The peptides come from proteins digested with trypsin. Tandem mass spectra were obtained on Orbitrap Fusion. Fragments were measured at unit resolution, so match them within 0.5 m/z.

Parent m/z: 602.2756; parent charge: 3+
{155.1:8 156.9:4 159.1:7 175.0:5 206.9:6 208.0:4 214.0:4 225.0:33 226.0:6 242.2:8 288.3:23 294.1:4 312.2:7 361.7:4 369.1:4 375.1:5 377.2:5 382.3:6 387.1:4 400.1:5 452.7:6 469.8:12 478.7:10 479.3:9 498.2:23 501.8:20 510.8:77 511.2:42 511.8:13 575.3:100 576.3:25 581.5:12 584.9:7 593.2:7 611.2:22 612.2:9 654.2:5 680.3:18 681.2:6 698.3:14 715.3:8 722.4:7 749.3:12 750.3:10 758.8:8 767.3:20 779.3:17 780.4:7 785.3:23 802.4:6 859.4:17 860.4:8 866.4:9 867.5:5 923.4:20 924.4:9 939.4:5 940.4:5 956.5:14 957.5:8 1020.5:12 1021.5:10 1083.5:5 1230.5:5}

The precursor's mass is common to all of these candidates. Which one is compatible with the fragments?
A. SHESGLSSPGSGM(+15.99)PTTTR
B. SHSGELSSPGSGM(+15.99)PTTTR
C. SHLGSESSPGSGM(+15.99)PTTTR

SHSGELSSPGSGM(+15.99)PTTTR, choice B. Ion matches (b and y): 24 for A, 27 for B and 22 for C.

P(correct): 0.99
Assigned peaks: y1 175.0, b2 225.0, y5^2 288.3, b3-18 294.1, b3 312.2, y6^2 361.7, b4 369.1, y3 377.2, b5 498.2, y10-18^2 501.8, y10^2 510.8, y5 575.3, y5 13C 576.3, b6-18 593.2, b6 611.2, b6 13C 612.2, y13^2 654.2, b7-18 680.3, b7-18 13C 681.2, b7 698.3, b15^2 715.3, y6 722.4, b8-18 767.3, y7 779.3, y7 13C 780.4, b8 785.3, y17^2 859.4, y8 866.4, y8 13C 867.5, y9 923.4, y9 13C 924.4, b10 939.4, y10 1020.5, y10 13C 1021.5, b12 1083.5, b13 1230.5